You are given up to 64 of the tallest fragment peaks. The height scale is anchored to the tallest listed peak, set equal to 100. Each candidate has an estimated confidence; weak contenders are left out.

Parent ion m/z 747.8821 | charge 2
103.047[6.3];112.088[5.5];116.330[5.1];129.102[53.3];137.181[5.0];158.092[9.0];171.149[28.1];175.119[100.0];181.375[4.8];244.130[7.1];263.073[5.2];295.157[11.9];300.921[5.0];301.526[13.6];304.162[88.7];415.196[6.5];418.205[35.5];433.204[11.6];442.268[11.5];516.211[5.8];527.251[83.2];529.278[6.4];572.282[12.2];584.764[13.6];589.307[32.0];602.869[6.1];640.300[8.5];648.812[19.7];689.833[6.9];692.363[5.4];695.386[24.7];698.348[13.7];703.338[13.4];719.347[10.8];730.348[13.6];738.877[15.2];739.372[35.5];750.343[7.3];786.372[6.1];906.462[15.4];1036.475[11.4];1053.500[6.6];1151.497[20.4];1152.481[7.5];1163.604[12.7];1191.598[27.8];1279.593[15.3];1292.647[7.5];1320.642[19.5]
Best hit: VVKDSYVDREER, 0.99
PTMs: none; Calculated monoisotopic mass: 1493.7474 Da; Mass error: +1.5 ppm; Matched intensity: 73%; Order not fixed by the main ion series: S5-Y6, V7-D8
Annotated peaks:
imm(R-NH3)	112.09
y1-NH3+	158.09
a2+	171.15
y1+	175.12
int(KD)	244.13
y2+	304.16
y3-H2O+	415.20
y3+	433.20
b4+	442.27
y8++	527.25
y4-NH3+	572.28
y9++	584.76
y4+	589.31
y10-NH3++	640.30
y10++	648.81
y11-NH3++	689.83
b6+	692.36
y11++	698.35
p-H2O++	738.88
p-NH3++	739.37
y6-NH3+	786.37
b8+	906.46
y8-NH3+	1036.48
y8+	1053.50
y9-NH3+	1151.50
a10+	1163.60
b10+	1191.60
y10-NH3+	1279.59
a11+	1292.65
b11+	1320.64

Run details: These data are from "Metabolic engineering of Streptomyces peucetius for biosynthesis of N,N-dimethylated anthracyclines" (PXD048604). Organism: Streptomyces peucetius subsp. caesius. Digestion: trypsin. Mass spectrometer: Q Exactive HF. Fragmentation method: HCD.